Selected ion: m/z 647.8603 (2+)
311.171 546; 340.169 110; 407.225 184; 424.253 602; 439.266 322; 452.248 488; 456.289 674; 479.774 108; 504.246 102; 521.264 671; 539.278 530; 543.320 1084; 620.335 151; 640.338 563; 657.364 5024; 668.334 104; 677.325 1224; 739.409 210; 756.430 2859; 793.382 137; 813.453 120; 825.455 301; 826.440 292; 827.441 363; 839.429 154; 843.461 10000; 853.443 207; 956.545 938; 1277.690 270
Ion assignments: a3 311.171, a4 424.253, y4-NH3 439.266, b4 452.248, y4 456.289, b5-H2O 521.264, b5 539.278, y5 543.320, b6-H2O 620.335, y6-NH3 640.338, y6 657.364, y7-NH3 739.409, y7 756.430, y8-H2O 825.455, y8-NH3 826.440, y8 843.461, y9 956.545
Hits:
- (pyro)-QNLISVNSPIAR	secure
PTMs: cyclisation to pyroglutamate on the N-terminus
Theoretical neutral mass: 1293.7041 Da
Error: +1.5 ppm
Share of listed intensity explained: 89%
Bond coverage: 6 of 11
From protein: Transcription elongation factor GreA (greA, P0A6W7)
Location: 117-128
Species: Escherichia coli
Observed mass: 1293.706 Da
Residues the ladder does not order: Q1-L3, P9-R12

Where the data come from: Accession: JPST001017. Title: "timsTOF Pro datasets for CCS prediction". The sample was prepared from Escherichia coli. Tryptic digest of Escherichia coli proteins was fractionated by strong cation exchange (SCX) StageTips and measured on a trapped ion mobility instrument. The data serve to test a model that predicts peptide collision cross section (CCS) values. Conditions of this sample: run type: fraction series; extract: tryptic digest, SCX StageTip fractionation; fraction: SCX fraction 2. Cleavage enzyme: trypsin. Spectra from timsTOF Pro.